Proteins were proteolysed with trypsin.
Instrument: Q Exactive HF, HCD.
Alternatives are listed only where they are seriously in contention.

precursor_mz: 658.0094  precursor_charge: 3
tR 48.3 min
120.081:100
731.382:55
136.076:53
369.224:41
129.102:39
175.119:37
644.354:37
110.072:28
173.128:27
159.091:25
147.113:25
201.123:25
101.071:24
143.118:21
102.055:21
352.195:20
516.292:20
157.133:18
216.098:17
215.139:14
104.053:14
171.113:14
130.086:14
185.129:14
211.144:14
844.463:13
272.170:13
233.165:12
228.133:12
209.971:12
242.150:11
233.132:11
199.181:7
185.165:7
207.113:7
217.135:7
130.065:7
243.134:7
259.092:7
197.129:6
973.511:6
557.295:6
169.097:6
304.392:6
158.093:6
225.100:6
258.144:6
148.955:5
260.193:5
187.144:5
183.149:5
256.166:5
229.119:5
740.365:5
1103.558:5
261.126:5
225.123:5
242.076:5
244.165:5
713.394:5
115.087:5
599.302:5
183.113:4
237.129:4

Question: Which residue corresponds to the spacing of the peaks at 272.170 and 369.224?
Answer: Here the gap is 97.054, a match for proline (P) with its residue mass of 97.053.

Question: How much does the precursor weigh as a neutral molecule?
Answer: M = (m/z − 1.00728) × 3 = 1971.006 Da.

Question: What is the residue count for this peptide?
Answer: It contains 19 residues.

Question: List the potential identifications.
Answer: TNQSVGLGIEELSGAFPPR
Match confidence: high

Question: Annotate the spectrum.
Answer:
* 175.119 = y1
* 272.170 = y2
* 369.224 = y3
* 516.292 = y4
* 644.354 = y6
* 731.382 = y7
* 844.463 = y8
* 973.511 = y9
* 216.098 = b2
* 158.093 = y1-17
* 352.195 = y3-17
* 228.133 = internal-GLG
* 258.144 = internal-LSG
* 101.071 = imm. Q
* 102.055 = imm. E
* 120.081 = imm. F

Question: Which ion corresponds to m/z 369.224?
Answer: m/z 369.224, ion y3, the last 3 residues (PPR), charge 1+.

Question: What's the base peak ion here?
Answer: It is imm. F at m/z 120.081: the immonium ion of phenylalanine.

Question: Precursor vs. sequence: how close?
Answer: The deviation from the calculated m/z of 658.0093 is +0.1 ppm.

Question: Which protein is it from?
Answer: Cytochrome c domain-containing protein (PCOR1329_LOCUS33126, A0ABN9SW50, Prorocentrum cordatum), residues 288 to 306; it is shared, with other genes numbering 5.